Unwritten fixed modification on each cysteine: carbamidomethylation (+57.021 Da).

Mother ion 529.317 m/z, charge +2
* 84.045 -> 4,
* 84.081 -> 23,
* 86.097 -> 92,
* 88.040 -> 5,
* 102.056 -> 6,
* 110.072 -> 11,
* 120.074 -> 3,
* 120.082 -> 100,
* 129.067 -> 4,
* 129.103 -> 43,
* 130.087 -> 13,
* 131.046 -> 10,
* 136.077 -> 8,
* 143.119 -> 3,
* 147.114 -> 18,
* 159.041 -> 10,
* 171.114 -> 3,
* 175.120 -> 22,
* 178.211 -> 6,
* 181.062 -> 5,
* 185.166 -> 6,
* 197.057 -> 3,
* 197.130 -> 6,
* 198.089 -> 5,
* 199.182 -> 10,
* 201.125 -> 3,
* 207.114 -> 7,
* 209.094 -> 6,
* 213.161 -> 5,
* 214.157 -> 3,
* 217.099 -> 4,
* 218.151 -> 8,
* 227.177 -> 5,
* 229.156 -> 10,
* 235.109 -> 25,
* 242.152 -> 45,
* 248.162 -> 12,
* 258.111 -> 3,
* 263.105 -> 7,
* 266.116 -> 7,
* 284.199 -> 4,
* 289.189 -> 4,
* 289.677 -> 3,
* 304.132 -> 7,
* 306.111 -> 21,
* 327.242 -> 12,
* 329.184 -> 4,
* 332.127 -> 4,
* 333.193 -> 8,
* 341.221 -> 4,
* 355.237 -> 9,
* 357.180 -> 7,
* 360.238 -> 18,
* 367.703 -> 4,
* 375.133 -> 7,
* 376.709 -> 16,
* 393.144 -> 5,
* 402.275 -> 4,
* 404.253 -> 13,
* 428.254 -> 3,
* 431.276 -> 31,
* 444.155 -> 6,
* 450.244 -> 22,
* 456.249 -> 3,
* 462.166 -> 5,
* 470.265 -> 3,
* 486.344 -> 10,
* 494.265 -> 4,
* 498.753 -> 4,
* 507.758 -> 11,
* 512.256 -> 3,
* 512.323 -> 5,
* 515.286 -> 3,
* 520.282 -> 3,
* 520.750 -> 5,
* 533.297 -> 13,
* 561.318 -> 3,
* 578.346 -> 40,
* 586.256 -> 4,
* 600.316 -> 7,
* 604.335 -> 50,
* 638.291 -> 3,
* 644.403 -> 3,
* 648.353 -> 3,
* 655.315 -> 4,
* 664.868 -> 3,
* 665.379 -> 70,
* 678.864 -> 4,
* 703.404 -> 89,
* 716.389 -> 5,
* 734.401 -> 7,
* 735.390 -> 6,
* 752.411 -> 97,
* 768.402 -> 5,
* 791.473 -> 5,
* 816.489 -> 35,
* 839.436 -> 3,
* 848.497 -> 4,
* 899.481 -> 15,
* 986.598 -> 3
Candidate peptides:
1. ALGIRIN[Deamidated]TAK, 45%
2. ALGIR[Deamidated]INTAK, 30%
3. AGLIRIN[Deamidated]TAK, 10%
Precursor neutral mass: 1056.619 Da
Peak labels for the first candidate: {"y1": 147.114, "y2": 218.151, "y9": 986.598, "b3": 242.152, "b4": 355.237, "y1-H2O": 129.103, "y1-NH3": 130.087, "y2-NH3": 201.125, "y8-H2O 2+": 428.254, "a3": 214.157, "a4": 327.242, "internal-LGI": 284.199, "imm K-NH3": 84.081, "imm L/I": 86.097}

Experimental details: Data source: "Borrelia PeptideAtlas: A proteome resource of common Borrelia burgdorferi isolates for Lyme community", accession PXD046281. The sample was obtained from Borreliella burgdorferi.